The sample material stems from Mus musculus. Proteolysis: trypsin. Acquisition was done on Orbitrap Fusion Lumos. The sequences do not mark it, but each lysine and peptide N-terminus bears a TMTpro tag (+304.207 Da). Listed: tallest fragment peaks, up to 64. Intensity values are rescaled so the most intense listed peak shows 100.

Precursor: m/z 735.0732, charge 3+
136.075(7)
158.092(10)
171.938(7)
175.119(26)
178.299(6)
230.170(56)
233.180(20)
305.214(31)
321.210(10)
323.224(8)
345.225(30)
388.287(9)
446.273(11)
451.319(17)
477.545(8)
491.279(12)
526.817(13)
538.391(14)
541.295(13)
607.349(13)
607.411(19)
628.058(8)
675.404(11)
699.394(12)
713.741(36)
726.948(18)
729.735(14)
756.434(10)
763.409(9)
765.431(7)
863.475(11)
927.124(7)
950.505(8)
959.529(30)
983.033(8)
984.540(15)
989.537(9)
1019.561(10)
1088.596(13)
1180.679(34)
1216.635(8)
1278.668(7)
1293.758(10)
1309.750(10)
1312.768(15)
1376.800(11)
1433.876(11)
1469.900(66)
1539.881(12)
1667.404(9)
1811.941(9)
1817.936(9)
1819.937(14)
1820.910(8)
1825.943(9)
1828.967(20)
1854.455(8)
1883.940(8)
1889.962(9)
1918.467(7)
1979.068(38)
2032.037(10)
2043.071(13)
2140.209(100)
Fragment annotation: imm Y 136.075 | y1-NH3 158.092 | y1 175.119 | whole tag 305.214 | y3 345.225 | y4 446.273 | b2 491.279 | b4++ 526.817 | parent-CH4SO+++ 713.741 | y7-CH4SO 763.409 | y9-CH4SO 959.529 | b5 1180.679 | y11-CH4SO 1216.635 | b7 1376.800 | b8 1539.881
Top candidate: GEKEQPVYAM[Oxidation]TGLR
Posterior probability: 99%
PTMs: oxidation on M10 | Formula: C84[13C]14H161N21[15N]4O29S | Precursor mass error: +0.6 ppm | Matched intensity: 27% | Bonds covered: 8 of 13 | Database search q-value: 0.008 | Protein's organism: Mus musculus | Precursor neutral mass: 2202.198 Da